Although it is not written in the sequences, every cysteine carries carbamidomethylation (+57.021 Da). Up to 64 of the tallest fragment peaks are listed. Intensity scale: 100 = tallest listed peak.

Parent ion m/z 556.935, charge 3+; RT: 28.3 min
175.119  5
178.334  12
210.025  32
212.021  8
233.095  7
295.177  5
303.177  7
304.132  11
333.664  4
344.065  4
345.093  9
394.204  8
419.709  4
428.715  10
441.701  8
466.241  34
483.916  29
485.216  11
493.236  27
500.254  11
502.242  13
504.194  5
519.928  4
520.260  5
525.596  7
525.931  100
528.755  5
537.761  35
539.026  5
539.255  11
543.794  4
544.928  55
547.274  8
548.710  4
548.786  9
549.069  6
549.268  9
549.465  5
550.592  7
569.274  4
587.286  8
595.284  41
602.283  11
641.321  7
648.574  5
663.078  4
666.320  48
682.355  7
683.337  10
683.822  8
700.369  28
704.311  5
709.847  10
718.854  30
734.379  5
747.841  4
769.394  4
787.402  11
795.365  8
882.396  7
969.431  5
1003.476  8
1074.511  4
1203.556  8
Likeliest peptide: TMAPVSLSSEAEYQR (confident)
Chemical formula: C70H113N19O26S | Calculated mass: 1667.7825 Da | Explained intensity: 41% | Bonds covered: 12 of 14 | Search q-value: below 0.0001 | Precursor neutral mass: 1667.783 Da
Labelled peaks: 175.119: y1 +R; 303.177: y2 +Q; 466.241: y3 +Y; 595.284: y4 +E; 666.320: y5 +A; 333.664: y5 2+; 795.365: y6 +E; 882.396: y7 +S; 441.701: y7 2+; 969.431: y8 +S; 485.216: y8 2+; 683.337: y12 2+; 718.854: y13 2+ +A; 233.095: b2 +TM; 304.132: b3 +A; 500.254: b5 +PV; 587.286: b6 +S; 700.369: b7 +L; 787.402: b8 +S; 1003.476: b10 +SE; 1074.511: b11 +A; 1203.556: b12 +E; 709.847: y13-H2O 2+; 569.274: b6-H2O; 682.355: b7-H2O; 769.394: b8-H2O

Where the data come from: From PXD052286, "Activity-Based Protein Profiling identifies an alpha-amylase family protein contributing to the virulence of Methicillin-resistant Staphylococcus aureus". Sample organism: Staphylococcus aureus. Conditions of this sample: strain: USA300 JE2; material: cells; medium: tryptic soy agar with 100 mM MgCl2; time: 24 h growth; extract: streptavidin enrichment of probe-labelled proteins. The enzyme used for digestion was trypsin. Acquired on LTQ Orbitrap with CID.